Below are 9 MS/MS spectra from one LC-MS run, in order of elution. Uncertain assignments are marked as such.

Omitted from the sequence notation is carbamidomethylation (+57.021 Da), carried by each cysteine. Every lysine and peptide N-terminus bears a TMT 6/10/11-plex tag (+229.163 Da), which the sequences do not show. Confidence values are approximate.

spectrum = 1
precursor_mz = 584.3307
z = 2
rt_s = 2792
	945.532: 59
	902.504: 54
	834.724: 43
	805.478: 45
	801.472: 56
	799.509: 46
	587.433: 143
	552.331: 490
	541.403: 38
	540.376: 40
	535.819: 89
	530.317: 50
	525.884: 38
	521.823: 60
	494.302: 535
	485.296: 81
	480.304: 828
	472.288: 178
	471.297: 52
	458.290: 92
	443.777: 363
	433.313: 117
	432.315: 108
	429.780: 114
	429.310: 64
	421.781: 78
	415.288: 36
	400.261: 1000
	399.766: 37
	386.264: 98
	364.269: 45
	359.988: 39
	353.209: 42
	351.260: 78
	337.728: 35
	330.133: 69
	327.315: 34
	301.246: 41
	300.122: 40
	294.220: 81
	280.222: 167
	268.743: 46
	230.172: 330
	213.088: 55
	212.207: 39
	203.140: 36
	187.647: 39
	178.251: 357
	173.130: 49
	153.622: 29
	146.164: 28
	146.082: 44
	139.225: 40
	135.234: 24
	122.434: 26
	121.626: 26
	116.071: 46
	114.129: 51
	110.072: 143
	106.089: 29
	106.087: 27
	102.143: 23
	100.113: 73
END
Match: unassigned
Precursor neutral mass: 1166.647 Da

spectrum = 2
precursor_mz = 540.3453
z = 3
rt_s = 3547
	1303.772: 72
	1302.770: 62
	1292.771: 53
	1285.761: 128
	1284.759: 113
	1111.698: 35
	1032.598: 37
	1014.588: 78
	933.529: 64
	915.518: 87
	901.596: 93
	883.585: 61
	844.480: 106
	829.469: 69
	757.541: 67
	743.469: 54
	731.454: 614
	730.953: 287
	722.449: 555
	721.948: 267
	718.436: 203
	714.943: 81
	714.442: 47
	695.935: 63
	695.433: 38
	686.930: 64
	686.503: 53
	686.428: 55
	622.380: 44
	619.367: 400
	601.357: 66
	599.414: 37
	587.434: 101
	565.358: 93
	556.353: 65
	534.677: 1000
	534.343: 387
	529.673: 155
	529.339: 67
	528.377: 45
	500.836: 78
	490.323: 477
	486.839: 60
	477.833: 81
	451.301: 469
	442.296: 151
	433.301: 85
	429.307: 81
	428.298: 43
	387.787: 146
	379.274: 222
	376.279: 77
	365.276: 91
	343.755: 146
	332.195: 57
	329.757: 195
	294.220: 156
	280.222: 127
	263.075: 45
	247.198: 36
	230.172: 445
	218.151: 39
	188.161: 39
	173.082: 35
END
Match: KGGISVDQK
How sure: very low, 30%
Runners-up: KGIGSVDQK, very low, 10%; something else, low, 60%
Two adjacent residues could be the other way round.
Precursor neutral mass: 1618.014 Da
Peaks accounted for (best match):
  376.279 y1
  619.367 y3
  718.436 y4
  1032.598 y8
  587.434 b1
  294.220 b1^2+
  901.596 b5
  451.301 b5^2+
  500.836 b6^2+
  622.380 b8^2+
  601.357 y3-H2O
  1014.588 y8-H2O
  883.585 b5-H2O
  442.296 b5-H2O^2+
  534.343 p-H2O^3+
  230.172 whole tag

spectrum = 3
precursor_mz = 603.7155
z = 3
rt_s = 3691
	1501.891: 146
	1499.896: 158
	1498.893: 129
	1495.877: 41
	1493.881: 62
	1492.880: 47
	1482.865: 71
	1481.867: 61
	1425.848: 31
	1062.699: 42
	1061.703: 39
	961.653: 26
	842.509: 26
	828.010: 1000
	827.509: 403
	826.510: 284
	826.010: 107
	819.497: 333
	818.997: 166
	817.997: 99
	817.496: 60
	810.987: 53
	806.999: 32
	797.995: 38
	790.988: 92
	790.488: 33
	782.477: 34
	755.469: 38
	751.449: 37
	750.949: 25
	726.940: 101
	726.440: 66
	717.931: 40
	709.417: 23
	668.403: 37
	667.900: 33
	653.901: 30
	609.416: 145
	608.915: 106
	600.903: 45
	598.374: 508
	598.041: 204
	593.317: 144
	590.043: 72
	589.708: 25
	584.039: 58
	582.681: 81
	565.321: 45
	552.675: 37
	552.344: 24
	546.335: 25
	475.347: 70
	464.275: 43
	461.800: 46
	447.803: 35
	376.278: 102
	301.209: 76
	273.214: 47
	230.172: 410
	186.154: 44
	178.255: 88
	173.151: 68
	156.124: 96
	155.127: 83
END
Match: AYEVRKEVK
How sure: fairly high, 85%
Runners-up: something else, very low, 15%
Modifications: only the fixed ones
Matched intensity: 22%
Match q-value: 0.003
Protein's organism: Desulfitobacterium hafniense
Precursor neutral mass: 1808.125 Da
Peaks accounted for:
  376.278 y1
  475.347 y2
  961.653 y4
  608.915 y6^2+
  301.209 b1
  464.275 b2
  593.317 b3
  667.900 b7^2+
  273.214 a1
  565.321 a3
  598.041 p-NH3^3+
  230.172 whole tag
  609.416 y6^2+ M+1
  668.403 b7^2+ M+1

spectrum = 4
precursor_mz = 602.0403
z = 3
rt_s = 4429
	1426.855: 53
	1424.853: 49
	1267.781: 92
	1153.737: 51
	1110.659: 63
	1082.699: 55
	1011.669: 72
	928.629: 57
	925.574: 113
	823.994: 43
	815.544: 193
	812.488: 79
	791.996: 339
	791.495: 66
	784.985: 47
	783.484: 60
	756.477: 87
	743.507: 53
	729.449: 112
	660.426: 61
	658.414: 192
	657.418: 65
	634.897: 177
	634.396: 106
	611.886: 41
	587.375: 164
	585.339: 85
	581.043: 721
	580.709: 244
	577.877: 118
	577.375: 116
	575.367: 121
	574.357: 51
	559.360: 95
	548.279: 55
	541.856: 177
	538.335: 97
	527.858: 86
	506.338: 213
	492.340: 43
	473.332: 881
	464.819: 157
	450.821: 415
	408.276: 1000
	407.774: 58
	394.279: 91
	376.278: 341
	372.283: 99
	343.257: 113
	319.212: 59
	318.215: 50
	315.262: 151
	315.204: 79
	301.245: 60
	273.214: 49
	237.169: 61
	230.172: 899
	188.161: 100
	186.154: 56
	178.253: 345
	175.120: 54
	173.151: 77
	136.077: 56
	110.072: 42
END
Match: LKDIM[+15.9949]AANPK
How sure: high, 98%
Runners-up: none
Modifications: oxidation on M5
Matched intensity: 51%
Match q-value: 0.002
Protein's organism: Desulfitobacterium hafniense
Precursor neutral mass: 1803.099 Da
Peaks accounted for:
  376.278 y1
  473.332 y2
  237.169 y2^2+
  587.375 y3
  658.414 y4
  729.449 y5
  343.257 b1
  815.544 b3
  408.276 b3^2+
  928.629 b4
  464.819 b4^2+
  538.335 b5^2+
  812.488 y6-CH4SO
  925.574 y7-CH4SO
  1011.669 b5-CH4SO
  1082.699 b6-CH4SO
  1153.737 b7-CH4SO
  1267.781 b8-CH4SO
  315.262 a1
  580.709 p-CH4SO^3+
  230.172 whole tag

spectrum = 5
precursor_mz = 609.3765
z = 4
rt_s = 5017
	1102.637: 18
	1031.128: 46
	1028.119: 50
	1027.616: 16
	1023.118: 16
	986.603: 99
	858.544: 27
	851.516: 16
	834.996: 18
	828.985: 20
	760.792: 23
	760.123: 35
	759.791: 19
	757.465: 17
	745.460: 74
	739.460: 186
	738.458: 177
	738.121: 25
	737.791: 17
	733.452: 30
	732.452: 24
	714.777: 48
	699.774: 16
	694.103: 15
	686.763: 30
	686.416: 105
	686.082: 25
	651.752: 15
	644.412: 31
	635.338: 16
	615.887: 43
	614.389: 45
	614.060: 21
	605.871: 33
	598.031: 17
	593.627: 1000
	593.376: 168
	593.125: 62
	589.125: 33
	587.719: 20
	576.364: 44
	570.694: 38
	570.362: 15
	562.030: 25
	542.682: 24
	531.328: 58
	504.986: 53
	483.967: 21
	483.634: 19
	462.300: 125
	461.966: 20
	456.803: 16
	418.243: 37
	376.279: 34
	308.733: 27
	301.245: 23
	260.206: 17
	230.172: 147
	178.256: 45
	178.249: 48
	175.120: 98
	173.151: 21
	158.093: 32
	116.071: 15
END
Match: M[+15.9949]KIEKDQITILSGVR
How sure: fairly high, 90%
Runners-up: none
Modifications: oxidation on M1
Matched intensity: 23%
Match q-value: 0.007
Protein's organism: Desulfitobacterium hafniense
Precursor neutral mass: 2433.477 Da
Peaks accounted for:
  175.120 y1
  418.243 y4
  531.328 y5
  644.412 y6
  745.460 y7
  858.544 y8
  986.603 y9
  686.763 y14^3+
  483.634 b6^3+
  158.093 y1-NH3
  593.376 p-CH4SO^4+
  230.172 whole tag
  483.967 b6^3+ M+1

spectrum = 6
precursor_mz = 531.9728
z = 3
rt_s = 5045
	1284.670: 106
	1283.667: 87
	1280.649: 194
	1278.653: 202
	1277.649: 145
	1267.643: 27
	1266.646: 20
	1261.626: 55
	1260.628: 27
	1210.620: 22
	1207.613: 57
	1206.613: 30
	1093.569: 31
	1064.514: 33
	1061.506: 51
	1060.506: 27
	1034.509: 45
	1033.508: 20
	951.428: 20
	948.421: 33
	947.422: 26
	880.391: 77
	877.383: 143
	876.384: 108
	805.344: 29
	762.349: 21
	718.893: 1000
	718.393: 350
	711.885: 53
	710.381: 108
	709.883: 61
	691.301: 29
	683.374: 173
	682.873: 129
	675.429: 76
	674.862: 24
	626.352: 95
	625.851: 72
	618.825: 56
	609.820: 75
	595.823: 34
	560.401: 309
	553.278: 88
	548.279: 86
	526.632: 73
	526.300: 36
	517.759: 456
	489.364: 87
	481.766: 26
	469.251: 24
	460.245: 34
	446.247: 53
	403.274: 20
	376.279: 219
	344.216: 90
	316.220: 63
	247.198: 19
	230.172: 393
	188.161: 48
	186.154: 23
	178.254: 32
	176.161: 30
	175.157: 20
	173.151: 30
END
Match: SLAEM[+15.9949]EQAIK
How sure: low, 60%
Runners-up: something else, low, 40%
Precursor neutral mass: 1592.897 Da
Peaks accounted for:
  376.279 y1
  489.364 y2
  560.401 y3
  1034.509 b7
  526.300 p-NH3^3+
  230.172 whole tag

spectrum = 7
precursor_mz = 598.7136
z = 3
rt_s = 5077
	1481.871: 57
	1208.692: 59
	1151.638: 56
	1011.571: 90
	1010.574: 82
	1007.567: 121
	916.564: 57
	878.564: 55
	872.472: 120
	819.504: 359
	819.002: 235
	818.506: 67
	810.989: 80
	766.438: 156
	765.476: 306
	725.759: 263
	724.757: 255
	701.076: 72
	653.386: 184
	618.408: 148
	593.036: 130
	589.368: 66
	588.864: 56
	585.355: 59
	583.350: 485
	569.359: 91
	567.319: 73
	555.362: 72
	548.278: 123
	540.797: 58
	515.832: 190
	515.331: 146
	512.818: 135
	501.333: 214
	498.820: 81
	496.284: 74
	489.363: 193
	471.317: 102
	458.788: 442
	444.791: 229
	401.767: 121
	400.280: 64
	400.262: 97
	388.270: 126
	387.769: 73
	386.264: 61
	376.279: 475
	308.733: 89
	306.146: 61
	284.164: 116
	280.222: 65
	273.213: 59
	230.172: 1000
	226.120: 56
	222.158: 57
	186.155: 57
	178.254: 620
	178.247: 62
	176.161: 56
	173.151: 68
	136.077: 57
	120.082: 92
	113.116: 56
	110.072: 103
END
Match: KSQNIFELK
How sure: fairly high, 90%
Runners-up: none
Modifications: only the fixed ones
Matched intensity: 36%
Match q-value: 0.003
Protein's organism: Desulfitobacterium hafniense
Precursor neutral mass: 1793.119 Da
Peaks accounted for:
  376.279 y1
  489.363 y2
  618.408 y3
  765.476 y4
  878.564 y5
  401.767 b3^2+
  916.564 b4
  458.788 b4^2+
  515.331 b5^2+
  588.864 b6^2+
  653.386 b7^2+
  593.036 p-NH3^3+
  120.082 imm(F)
  230.172 whole tag
  589.368 b6^2+ M+1

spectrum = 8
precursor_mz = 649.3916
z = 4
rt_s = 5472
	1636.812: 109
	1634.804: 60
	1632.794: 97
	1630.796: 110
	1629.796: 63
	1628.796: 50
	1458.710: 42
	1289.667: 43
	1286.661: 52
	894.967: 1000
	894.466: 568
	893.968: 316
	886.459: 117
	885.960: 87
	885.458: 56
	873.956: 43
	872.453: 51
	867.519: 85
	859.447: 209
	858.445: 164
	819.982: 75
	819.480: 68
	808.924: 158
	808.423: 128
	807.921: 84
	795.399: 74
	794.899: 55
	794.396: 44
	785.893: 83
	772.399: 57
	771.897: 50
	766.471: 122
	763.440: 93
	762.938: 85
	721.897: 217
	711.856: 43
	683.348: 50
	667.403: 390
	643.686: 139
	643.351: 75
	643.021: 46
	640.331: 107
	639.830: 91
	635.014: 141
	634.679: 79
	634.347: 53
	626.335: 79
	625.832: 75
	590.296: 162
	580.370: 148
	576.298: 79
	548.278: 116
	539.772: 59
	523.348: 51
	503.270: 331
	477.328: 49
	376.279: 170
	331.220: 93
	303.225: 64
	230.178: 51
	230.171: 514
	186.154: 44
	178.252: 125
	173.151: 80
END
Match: DKRFENLYLLPAAQTK
How sure: low, 45%
Runners-up: something else, low, 55%
Precursor neutral mass: 2593.537 Da
Peaks accounted for:
  376.279 y1
  477.328 y2
  762.938 b8^2+
  819.480 b9^2+
  867.519 b10-NH3^2+
  230.171 whole tag
  763.440 b8^2+ M+1
  819.982 b9^2+ M+1

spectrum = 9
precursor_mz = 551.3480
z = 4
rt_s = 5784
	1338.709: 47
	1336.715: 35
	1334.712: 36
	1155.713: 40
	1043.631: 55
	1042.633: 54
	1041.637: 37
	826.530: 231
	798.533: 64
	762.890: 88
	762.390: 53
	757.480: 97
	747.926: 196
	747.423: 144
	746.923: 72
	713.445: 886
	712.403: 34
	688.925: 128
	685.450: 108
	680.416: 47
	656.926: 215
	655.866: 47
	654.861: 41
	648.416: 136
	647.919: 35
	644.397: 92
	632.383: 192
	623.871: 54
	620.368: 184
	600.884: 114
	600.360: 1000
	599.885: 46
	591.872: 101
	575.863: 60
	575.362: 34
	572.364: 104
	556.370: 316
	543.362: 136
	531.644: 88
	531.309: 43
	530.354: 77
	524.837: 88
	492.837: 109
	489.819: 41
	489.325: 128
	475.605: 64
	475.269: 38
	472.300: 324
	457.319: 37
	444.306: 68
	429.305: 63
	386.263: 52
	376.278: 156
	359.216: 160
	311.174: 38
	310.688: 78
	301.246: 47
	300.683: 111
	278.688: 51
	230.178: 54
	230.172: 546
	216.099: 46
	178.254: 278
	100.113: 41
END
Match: EIQLILNTAKPM[+15.9949]K
How sure: high, 99%
Runners-up: none
Modifications: oxidation on M12
Matched intensity: 68%
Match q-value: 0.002
Protein's organism: Desulfitobacterium hafniense
Precursor neutral mass: 2201.363 Da
Peaks accounted for:
  376.278 y1
  620.368 y3
  310.688 y3^2+
  524.837 y5^2+
  575.362 y6^2+
  632.383 y7^2+
  688.925 y8^2+
  359.216 b1
  472.300 b2
  600.360 b3
  713.445 b4
  826.530 b5
  556.370 y3-CH4SO
  278.688 y3-CH4SO^2+
  492.837 y5-CH4SO^2+
  543.362 y6-CH4SO^2+
  623.871 y7-NH3^2+
  656.926 y8-CH4SO^2+
  680.416 y8-NH3^2+
  444.306 a2
  572.364 a3
  685.450 a4
  798.533 a5
  216.099 int(NT)
  429.305 int(AK)
  530.354 int(TAK)
  644.397 int(NTAK)
  230.172 whole tag

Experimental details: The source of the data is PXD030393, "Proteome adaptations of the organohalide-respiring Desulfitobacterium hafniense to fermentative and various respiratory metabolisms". The sample derives from Desulfitobacterium hafniense DCB-2. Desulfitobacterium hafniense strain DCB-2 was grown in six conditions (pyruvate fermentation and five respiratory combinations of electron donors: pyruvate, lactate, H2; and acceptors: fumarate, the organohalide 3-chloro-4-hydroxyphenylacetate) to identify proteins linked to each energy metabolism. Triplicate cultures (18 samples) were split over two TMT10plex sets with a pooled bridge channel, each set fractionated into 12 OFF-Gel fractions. Sample conditions: strain: DCB-2; material: cells; extract: OFF-Gel peptide fraction; fraction: 11. enzyme=trypsin. Data were collected with HCD fragmentation on Orbitrap Fusion Lumos.